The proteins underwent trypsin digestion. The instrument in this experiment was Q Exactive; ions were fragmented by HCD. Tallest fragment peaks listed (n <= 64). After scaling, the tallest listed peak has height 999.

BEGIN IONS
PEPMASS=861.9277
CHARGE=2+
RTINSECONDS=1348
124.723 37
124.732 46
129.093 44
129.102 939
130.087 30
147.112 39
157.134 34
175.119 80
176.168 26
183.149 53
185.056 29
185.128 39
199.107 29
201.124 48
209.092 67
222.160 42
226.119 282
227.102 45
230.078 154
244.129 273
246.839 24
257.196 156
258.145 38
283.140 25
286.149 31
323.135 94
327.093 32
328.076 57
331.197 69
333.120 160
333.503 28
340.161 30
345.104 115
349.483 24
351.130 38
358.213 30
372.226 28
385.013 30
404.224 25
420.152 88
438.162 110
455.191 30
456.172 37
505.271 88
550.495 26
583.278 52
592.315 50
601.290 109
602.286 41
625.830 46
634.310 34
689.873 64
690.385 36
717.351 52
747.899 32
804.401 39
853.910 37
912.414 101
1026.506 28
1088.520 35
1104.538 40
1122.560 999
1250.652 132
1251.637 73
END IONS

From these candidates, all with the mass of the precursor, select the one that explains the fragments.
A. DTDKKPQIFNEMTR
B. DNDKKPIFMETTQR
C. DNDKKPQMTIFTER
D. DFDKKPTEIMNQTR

B - DNDKKPIFMETTQR.

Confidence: 0.99
Assigned peaks: y1 = 175.119; b2 = 230.078; y2-NH3 = 286.149; b3-H2O = 327.093; b3-NH3 = 328.076; b3 = 345.104; int PIF = 358.213; int DKK = 372.226; y3 = 404.224; b4-H2O = 455.191; b4-NH3 = 456.172; y4 = 505.271; b5-H2O = 583.278; b5 = 601.290; y10 2+ = 625.830; y5 = 634.310; y11 2+ = 689.873; y13 2+ = 804.401; y7 = 912.414; y9-H2O = 1104.538; y9 = 1122.560; y10 = 1250.652